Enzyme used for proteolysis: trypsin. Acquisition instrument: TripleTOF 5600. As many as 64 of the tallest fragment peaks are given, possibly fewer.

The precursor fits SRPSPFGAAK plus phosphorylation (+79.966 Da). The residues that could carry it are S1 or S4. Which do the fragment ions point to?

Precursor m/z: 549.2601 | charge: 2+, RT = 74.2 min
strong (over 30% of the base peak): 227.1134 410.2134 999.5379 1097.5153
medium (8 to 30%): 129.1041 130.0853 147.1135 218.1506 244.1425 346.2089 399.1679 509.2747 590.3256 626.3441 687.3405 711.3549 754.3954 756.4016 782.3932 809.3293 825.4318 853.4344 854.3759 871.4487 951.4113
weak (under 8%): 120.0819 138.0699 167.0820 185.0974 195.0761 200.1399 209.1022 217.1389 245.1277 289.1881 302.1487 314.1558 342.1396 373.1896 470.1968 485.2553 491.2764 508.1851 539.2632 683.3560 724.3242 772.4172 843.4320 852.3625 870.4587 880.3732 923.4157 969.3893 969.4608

ion(s): b2 at 244.1425 and y8 at 854.3759 | fits: S4 | does not fit: S1. The answer is S4, corresponding to SRPS(+79.97)PFGAAK.

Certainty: firm
Explained peaks:
precursor	1097.5153
b2-NH3	227.1134
b4-H3PO4	410.2134
b2	244.1425
b7-H3PO4	711.3549
y1-H2O	129.1041
y6	590.3256
y8-H3PO4	756.4016
y2	218.1506
y1-NH3	130.0853
y8	854.3759
b8-H3PO4	782.3932
y1	147.1135
b9-H3PO4	853.4344
y4	346.2089
b7	809.3293
b9	951.4113
internal-PFG	302.1487
y3	289.1881
b8	880.3732
internal-PF	245.1277
internal-PFGA	373.1896
y2-H2O	200.1399
b4	508.1851
Imm-F	120.0819
a9	923.4157